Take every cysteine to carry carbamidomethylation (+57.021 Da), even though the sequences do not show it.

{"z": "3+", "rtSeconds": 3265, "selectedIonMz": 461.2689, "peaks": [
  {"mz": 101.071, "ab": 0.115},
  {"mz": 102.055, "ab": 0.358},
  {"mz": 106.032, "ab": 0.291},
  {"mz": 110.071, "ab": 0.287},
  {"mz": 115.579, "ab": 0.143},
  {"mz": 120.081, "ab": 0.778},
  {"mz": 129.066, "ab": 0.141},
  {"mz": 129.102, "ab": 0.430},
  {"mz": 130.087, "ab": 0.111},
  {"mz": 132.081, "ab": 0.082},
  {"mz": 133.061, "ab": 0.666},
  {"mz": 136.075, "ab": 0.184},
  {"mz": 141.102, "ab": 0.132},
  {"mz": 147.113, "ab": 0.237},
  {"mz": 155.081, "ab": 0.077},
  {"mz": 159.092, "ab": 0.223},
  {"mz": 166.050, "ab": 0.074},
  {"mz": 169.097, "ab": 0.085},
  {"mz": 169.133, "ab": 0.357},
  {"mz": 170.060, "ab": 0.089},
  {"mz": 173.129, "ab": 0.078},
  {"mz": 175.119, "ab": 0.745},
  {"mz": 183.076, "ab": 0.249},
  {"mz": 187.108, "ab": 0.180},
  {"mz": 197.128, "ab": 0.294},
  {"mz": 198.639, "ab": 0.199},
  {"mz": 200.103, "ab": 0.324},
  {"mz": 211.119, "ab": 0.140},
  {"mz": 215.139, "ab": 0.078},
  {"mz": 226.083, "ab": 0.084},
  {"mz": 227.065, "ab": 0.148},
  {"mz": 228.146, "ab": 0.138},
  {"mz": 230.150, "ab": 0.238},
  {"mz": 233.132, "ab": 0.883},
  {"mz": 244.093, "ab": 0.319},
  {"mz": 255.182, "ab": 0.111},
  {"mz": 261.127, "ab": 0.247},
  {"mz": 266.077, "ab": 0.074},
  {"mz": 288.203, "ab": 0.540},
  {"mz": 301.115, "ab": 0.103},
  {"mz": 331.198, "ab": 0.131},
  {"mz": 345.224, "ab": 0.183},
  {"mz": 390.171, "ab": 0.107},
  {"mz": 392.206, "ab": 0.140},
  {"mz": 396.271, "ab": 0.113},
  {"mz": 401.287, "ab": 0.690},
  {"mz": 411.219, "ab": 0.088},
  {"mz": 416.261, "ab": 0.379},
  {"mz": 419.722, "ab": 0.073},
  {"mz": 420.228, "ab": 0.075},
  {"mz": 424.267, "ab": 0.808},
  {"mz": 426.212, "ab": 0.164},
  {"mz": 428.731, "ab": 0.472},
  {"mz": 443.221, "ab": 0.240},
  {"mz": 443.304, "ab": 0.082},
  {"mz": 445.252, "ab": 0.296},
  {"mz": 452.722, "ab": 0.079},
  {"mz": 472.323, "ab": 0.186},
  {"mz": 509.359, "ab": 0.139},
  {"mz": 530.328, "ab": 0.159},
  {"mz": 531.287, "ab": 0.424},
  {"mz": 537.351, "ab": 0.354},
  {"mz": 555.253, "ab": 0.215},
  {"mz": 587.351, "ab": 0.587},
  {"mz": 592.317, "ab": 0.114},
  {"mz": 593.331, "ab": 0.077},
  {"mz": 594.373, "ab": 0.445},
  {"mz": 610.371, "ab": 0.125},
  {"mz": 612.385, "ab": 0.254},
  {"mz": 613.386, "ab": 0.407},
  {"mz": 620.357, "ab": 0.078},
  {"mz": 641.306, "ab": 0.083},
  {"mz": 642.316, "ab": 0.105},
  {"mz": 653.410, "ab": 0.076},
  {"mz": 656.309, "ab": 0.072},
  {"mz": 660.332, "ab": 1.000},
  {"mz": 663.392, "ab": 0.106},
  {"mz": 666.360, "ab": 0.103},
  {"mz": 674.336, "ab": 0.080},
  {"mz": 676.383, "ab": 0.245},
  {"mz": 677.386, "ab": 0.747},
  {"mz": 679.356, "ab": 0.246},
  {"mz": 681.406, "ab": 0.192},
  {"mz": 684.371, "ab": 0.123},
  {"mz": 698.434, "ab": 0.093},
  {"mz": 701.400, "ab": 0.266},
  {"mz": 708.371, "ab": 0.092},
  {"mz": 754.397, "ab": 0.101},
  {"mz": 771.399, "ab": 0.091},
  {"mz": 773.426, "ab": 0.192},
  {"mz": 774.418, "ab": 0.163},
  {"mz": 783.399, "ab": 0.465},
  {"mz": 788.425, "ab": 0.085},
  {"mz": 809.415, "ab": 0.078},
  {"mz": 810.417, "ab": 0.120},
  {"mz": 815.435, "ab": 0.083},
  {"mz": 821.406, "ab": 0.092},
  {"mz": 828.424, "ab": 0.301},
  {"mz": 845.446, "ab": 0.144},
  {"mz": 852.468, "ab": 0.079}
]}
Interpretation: ARPVLGSNGEIIR
Posterior probability: 99%
Chemical formula: C59H104N20O18 | Calculated mass: 1380.7837 Da | Error: +0.8 ppm | Explained intensity: 29% | Bond coverage: 10 of 12 | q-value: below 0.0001
Assignments:
- imm(E), 102.055
- y(1), 175.119
- b(2)-NH3, 211.119
- b(2), 228.146
- y(2), 288.203
- int(NGE), 301.115
- a(4), 396.271
- y(3), 401.287
- b(4), 424.267
- a(5), 509.359
- y(4), 530.328
- b(5), 537.351
- y(5), 587.351
- b(6), 594.373
- a(7), 653.410
- b(7)-H2O, 663.392
- b(7), 681.406
- y(6)-NH3, 684.371
- y(6), 701.400
- y(7)-NH3, 771.399
- y(7), 788.425
- y(8)-NH3, 828.424
- y(8), 845.446
- b(9), 852.468
Another precursor seems to contribute: M[Oxidation]LEDAGLR/2 at m/z 460.73, with b(2) 261.127, y(3) 345.224, b(3) 390.171, y(4) 416.261, y(5) 531.287, y(6) 660.332

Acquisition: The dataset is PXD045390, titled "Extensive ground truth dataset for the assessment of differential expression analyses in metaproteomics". Proteolytic enzyme: trypsin. Instrument: Orbitrap Exploris 480, HCD.